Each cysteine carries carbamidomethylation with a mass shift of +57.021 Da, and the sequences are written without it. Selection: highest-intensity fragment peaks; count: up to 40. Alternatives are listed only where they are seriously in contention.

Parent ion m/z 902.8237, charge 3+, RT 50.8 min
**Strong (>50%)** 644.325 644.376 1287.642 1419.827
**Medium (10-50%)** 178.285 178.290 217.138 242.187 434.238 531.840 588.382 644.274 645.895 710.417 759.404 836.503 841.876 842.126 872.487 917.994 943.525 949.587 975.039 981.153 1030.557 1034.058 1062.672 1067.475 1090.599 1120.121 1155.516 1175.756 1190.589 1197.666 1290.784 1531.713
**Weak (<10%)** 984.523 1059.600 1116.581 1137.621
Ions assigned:
- y4, 434.238
- y6 +PI, 644.376
- y7 +D, 759.404
- y8 +L, 872.487
- y9 +A, 943.525
- y10 +S, 1030.557
- y11 +C, 1190.589
- y12 +P, 1287.642
- y12²⁺, 644.325
- y14 +DE, 1531.713
- b8, 836.503
- b9 +L, 949.587
- b10 +L, 1062.672
- b10²⁺, 531.840
- b11 +L, 1175.756
- b11²⁺, 588.382
- b12 +D, 1290.784
- b12²⁺, 645.895
- b13 +E, 1419.827
- b13²⁺, 710.417
- b17²⁺, 917.994
- internal-PCSALD, 644.274
Candidates:
1. GIAIRPEVLLLDEPCSALDPISTGR[Methyl]: 85%
Modifications: methylation on R25
Formula: C118H200N32O38S
Monoisotopic mass: 2705.4422 Da
Precursor mass error: +2.6 ppm
Explained intensity: 72%
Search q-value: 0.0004
Protein match: Phosphate import ATP-binding protein PstB (pstB, P0AAH2)
Position in protein: 167-191
Measured neutral mass: 2705.449 Da
Order not fixed by the main ion series: G1-V8, P20-I21, S22-R25

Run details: The origin of the sample is Escherichia coli. Experimental condition: fraction: peptide SEC fraction 6. enzyme=trypsin. The peptide ions were fragmented by HCD; the mass spectrometer was Orbitrap Fusion Lumos.